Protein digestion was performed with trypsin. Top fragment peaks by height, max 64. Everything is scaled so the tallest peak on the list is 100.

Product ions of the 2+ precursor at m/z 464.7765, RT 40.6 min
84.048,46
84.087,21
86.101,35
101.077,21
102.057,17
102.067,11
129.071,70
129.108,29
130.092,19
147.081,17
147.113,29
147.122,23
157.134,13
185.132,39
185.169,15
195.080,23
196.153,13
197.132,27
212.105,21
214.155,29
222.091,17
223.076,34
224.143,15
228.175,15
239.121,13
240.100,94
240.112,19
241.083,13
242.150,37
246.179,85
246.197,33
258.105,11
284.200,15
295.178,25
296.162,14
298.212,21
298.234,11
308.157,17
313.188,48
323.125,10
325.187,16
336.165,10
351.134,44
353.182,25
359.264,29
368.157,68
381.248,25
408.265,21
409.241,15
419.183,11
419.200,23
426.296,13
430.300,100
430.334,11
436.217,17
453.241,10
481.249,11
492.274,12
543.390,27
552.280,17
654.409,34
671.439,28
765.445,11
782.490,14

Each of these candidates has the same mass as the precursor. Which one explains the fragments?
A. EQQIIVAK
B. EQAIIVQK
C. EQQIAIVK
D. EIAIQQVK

Result: C, EQQIAIVK. The matched b and y ions number 5 for A, 3 for B, 7 for C and 2 for D.

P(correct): 0.99
Matched peaks: a1 at 102.057, y1 at 147.113, b2-H2O at 240.100, b2-NH3 at 241.083, y2 at 246.179, b2 at 258.105, int. IAI at 298.212, int. QIA at 313.188, y3 at 359.264, b3-H2O at 368.157, y4 at 430.300, b4-H2O at 481.249, y5 at 543.390, b5-H2O at 552.280, y6-NH3 at 654.409, y6 at 671.439, y7-NH3 at 782.490